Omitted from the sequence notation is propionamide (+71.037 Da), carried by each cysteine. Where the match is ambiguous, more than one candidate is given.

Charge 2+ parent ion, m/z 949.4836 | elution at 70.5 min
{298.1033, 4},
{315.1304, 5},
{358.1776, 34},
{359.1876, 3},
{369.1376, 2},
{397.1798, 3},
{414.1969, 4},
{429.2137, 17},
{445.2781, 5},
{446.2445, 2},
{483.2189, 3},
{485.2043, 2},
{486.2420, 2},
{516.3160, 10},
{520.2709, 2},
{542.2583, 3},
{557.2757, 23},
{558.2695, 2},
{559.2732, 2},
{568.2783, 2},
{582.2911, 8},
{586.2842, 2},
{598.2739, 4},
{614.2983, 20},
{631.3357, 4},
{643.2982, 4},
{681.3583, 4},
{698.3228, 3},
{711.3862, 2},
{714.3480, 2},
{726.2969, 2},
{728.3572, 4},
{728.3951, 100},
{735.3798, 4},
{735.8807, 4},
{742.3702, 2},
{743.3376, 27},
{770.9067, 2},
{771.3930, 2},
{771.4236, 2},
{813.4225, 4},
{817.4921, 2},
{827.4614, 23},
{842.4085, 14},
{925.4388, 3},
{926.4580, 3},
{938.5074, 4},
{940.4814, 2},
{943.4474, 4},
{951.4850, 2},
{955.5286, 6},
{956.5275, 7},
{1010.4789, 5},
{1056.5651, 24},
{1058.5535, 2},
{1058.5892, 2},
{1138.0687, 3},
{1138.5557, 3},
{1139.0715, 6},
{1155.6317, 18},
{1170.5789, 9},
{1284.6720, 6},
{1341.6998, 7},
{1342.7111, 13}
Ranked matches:
1) [Gln->pyro-Glu]-QFVAQGEVTQVPDAQAVK	0.99
Modifications: cyclisation to pyroglutamate on the N-terminus
Formula: C84H132N22O28
Calculated monoisotopic mass: 1896.9581 Da
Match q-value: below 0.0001
Protein: Leucine-rich repeat LGI family member 3 (LGI3, Q8N145)
Position in protein: 410-427
Protein's organism: Homo sapiens
Matched peaks: 315.1304 (internal QGE) | 358.1776 (b3) | 414.1969 (internal QGEV) | 429.2137 (b4) | 445.2781 (y4) | 483.2189 (internal PDAQA) | 516.3160 (y5) | 520.2709 (y10-NH3^2) | 557.2757 (b5) | 582.2911 (internal PDAQAV) | 614.2983 (b6) | 631.3357 (y6) | 726.2969 (b7-NH3) | 728.3951 (y7) | 735.3798 (y14^2) | 735.8807 (y14^2 isotope) | 743.3376 (b7) | 770.9067 (y15^2) | 827.4614 (y8) | 842.4085 (b8) | 925.4388 (b9-H2O) | 938.5074 (y9-NH3) | 940.4814 (precursor-H2O^2) | 943.4474 (b9) | 955.5286 (y9) | 956.5275 (y9 isotope) | 1056.5651 (y10) | 1155.6317 (y11) | 1170.5789 (b11) | 1284.6720 (y12) | 1341.6998 (y13)

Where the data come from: Sample: Homo sapiens. The proteins underwent trypsin digestion. Data acquired on timsTOF Pro.